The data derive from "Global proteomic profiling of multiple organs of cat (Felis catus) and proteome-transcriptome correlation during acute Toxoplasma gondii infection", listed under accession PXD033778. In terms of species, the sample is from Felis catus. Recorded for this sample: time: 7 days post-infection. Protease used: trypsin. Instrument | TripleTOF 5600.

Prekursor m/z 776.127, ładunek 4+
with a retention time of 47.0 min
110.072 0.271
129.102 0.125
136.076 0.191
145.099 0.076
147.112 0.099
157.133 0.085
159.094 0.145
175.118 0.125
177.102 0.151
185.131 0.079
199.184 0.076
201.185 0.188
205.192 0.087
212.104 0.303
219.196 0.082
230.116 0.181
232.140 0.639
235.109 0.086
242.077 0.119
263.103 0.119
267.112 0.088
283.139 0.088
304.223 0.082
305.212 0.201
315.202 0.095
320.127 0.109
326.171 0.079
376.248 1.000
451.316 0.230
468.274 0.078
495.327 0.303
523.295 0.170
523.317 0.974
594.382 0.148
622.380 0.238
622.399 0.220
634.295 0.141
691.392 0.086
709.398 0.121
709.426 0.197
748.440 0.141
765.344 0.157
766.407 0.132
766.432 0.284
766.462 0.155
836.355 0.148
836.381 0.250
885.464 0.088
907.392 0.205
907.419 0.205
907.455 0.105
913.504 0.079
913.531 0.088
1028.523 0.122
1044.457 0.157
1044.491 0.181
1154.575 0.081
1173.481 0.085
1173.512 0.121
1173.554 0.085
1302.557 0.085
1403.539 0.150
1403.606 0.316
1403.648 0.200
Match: (itraq8)-AFVSGFDGSAGTAIITEEHAAMWTDGR
Match confidence: 0.99
Other possibilities: none
Modifications: an iTRAQ 8-plex tag on the N-terminus
Calculated monoisotopic mass: 3100.4867 Da
Explained intensity: 61%
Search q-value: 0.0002
Species: Felis catus
Order not fixed by the main ion series: G8-I15, W23-D25
Peak labels: 376.248 b1, 523.317 b2, 232.140 y2, 1403.606 y12, 212.104 internal AGT-H2O, 495.327 a2, 766.432 b5, 110.072 imm. H, 836.381 y7, 622.380 b3, 907.419 y8, 305.212 cleaved tag, 709.426 b4, 230.116 internal AGT, 1044.457 y9, 765.344 y6, 594.382 a3, 159.094 imm. W, 634.295 y5, 748.440 b5-H2O, 175.118 y1, 1028.523 b7, 1173.512 y10, 263.103 internal FD, 235.109 internal FD-CO, 1302.557 y11, 1154.575 b9-H2O, 913.504 b6